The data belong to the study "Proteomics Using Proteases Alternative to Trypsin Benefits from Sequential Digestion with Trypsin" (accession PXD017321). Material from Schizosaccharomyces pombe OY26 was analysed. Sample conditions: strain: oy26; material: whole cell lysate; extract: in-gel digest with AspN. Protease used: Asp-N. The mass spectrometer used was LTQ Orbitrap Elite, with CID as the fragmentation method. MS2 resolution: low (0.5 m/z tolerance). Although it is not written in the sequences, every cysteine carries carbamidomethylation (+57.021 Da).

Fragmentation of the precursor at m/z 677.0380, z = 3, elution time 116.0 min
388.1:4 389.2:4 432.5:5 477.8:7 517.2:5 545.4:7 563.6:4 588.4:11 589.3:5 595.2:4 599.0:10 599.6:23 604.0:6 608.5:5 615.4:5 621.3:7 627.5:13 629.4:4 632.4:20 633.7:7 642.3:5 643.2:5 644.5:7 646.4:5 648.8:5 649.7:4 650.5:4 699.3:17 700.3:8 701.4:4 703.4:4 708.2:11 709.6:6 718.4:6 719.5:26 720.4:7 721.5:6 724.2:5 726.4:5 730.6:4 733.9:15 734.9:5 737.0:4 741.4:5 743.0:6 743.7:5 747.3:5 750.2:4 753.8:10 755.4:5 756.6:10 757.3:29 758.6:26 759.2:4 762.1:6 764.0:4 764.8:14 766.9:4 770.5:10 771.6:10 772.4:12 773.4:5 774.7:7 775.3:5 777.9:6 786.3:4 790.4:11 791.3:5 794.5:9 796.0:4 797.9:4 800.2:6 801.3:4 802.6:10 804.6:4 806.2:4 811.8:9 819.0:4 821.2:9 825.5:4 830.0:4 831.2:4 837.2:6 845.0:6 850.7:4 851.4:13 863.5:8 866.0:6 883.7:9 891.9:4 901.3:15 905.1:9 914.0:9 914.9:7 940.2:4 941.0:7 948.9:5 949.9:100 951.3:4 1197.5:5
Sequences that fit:
1. DICLLRPEEALSSLKTAL [very strong, 99%]
PTMs: only the fixed ones
Bonds covered: 13 of 17
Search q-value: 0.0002
Source protein: Probable coatomer subunit epsilon (sec28, O74767)
Measured neutral mass: 2028.092 Da
Annotated peaks: [(432.5, "y4"), (545.4, "y5"), (599.6, "b10++"), (632.4, "y6"), (708.2, "y13++"), (719.5, "y7"), (720.4, "y7 isotope"), (733.9, "b13-H2O++"), (764.8, "y14++"), (771.6, "b6"), (821.2, "y15++"), (851.4, "b7-NH3"), (863.5, "b15++"), (901.3, "y16++"), (905.1, "b16-H2O++"), (914.0, "b16++"), (949.9, "b17++")]